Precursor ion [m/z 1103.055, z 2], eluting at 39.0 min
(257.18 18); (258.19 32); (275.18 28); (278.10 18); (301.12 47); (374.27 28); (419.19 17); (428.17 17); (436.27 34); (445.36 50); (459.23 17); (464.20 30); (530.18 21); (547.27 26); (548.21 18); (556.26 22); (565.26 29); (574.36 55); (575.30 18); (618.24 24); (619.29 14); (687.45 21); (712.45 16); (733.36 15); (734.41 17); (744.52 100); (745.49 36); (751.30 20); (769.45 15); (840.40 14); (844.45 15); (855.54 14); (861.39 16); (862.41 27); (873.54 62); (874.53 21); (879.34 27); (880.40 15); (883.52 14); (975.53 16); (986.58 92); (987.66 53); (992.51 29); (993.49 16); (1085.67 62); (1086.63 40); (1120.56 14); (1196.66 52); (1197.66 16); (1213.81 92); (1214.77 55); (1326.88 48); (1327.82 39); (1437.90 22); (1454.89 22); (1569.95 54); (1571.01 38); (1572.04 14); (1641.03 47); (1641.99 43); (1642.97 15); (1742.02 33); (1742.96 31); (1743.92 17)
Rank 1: ADNYTADQIQVLEGLEAVQK
Confidence: very strong, 99%
Also possible: -
Modified residues: none
Theoretical neutral mass: 2204.0961 Da
Share of listed intensity explained: 83%
Cleavages seen: 16 of 19
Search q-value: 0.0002
Observed mass: 2204.095 Da
Order not shown by the fragments: A1-N3, Q19-K20
Peak annotations: 257.18 [y2-H2O]; 258.19 [y2-NH3]; 275.18 [y2]; 301.12 [b3]; 374.27 [y3]; 436.27 [a4]; 445.36 [y4]; 464.20 [b4]; 547.27 [b5-H2O]; 565.26 [b5]; 574.36 [y5]; 575.30 [y5 iso1]; 618.24 [b6-H2O]; 687.45 [y6]; 733.36 [b7-H2O]; 734.41 [b7-NH3]; 744.52 [y7]; 745.49 [y7 iso1]; 751.30 [b7]; 855.54 [y8-H2O]; 861.39 [b8-H2O]; 862.41 [b8-NH3]; 873.54 [y8]; 874.53 [y8 iso1]; 879.34 [b8]; 880.40 [b8 iso1]; 975.53 [b9-NH3]; 986.58 [y9]; 987.66 [y9 iso1]; 992.51 [b9]; 993.49 [b9 iso1]; 1085.67 [y10]; 1086.63 [y10 iso1]; 1120.56 [b10]; 1213.81 [y11]; 1214.77 [y11 iso1]; 1326.88 [y12]; 1327.82 [y12 iso1]; 1437.90 [y13-NH3]; 1454.89 [y13]; 1569.95 [y14]; 1571.01 [y14 iso1]; 1641.03 [y15]; 1641.99 [y15 iso1]; 1742.02 [y16]; 1742.96 [y16 iso1]

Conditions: Enzyme: trypsin. Instrument = Orbitrap Fusion Lumos; fragmentation = HCD. Expect fragment mass errors of up to 0.5 m/z.